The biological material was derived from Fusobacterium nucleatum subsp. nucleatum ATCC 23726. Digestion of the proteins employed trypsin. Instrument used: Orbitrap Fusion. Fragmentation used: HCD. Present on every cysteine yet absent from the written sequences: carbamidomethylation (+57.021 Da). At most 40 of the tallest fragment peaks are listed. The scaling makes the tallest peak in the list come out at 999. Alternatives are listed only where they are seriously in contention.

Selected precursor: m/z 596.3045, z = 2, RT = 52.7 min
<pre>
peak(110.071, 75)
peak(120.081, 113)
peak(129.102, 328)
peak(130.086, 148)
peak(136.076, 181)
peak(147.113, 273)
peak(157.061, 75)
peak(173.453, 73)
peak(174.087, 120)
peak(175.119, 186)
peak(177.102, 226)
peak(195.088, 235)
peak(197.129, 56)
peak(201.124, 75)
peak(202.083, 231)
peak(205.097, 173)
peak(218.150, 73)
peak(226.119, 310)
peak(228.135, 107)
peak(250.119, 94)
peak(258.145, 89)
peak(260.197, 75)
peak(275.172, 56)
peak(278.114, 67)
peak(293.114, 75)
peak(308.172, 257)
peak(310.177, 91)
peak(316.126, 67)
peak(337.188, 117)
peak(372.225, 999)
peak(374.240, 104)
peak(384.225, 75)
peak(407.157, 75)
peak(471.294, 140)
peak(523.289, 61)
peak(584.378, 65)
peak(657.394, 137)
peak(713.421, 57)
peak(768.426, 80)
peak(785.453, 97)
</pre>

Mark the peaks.
y(1) +K 147.113, y(2) +Q 275.172, y(3) +P 372.225, y(4) +V 471.294, y(5) +I 584.378, y(6) +E 713.421, b(2) +NS 202.083, b(3) +N 316.126, y(1)-H2O 129.102, y(1)-NH3 130.086, y(2)-NH3 258.145, a(2) 174.087, int. VP 197.129, int. PQ 226.119, int. NY-CO 250.119, int. NY 278.114, int. YE 293.114, int. NYE 407.157, Imm-Y 136.076

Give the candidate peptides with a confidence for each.
#1 NSNYEIVPQK (prob. 99%)

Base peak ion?
The ion at m/z 372.225 is y(3), corresponding to the last 3 residues (PQK), charge 1+.

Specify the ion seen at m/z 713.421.
m/z 713.421 is y(6): the last 6 residues (EIVPQK), charge 1+.